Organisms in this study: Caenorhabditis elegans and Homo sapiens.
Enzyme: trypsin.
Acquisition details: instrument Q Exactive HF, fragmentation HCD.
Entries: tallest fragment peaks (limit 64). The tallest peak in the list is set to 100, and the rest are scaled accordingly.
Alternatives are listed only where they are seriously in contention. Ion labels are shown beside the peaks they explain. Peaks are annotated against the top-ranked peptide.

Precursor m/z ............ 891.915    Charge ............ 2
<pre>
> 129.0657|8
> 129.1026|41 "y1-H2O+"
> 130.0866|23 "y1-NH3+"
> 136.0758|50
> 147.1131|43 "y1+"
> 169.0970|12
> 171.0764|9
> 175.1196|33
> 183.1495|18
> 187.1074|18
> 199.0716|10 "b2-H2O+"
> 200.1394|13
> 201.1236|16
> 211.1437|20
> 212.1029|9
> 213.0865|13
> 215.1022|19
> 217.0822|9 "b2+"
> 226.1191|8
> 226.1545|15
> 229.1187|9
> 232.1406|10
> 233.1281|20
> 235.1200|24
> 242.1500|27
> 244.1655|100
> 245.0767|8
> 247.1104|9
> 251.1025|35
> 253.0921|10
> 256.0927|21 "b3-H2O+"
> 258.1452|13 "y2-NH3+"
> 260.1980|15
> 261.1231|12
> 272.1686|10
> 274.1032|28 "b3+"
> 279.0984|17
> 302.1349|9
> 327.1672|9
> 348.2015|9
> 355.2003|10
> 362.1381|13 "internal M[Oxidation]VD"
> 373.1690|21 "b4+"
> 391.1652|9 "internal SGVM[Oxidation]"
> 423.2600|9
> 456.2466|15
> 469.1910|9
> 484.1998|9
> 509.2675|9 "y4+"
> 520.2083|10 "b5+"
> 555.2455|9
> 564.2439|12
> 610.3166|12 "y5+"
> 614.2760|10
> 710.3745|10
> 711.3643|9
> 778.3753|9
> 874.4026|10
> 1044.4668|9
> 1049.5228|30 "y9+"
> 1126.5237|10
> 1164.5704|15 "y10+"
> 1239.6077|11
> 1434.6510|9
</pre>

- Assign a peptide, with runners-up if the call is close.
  {"[Acetyl]-SSGVM[Oxidation]VDPDVQTSFQK": "very high"}

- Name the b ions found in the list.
  b2, b3, b4 and b5.

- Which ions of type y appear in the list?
  y1, y4, y5, y9 and y10.